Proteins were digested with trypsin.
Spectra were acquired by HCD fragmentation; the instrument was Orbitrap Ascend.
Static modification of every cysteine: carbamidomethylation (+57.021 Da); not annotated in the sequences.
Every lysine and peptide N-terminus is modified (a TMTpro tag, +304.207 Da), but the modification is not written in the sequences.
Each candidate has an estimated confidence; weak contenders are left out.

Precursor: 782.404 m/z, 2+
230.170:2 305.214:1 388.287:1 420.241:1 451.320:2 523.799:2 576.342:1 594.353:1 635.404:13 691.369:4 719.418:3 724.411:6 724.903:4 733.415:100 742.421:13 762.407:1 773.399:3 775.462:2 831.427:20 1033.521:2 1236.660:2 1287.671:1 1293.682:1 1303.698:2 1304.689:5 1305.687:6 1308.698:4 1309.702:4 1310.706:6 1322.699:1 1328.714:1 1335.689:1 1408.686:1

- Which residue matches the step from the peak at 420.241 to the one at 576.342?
  The gap is 156.101, which matches arginine (R), residue mass 156.101.

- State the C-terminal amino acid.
  K = lysine.

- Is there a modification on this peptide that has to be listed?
  Yes, as follows: phosphorylation on S5.

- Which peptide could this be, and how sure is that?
  * DRDAS[Phospho]PSK	99%

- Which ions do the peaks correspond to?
  whole tag	305.21
b1	420.24
y1	451.32
y7-H3PO4++	523.80
b2	576.34
y3	635.40
b3	691.37
parent-H3PO4++	733.42
b4	762.41
parent-H2O++	773.40
y5-H3PO4	775.46
b5-H3PO4	831.43

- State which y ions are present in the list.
  y1 and y3.

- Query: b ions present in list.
  b1, b2, b3 and b4.

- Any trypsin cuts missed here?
  The chain stayed uncut after R2, which makes 1.

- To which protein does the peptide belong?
  Probable ATP-dependent RNA helicase DDX23 (DDX23, Q9BUQ8), residues 10 to 17.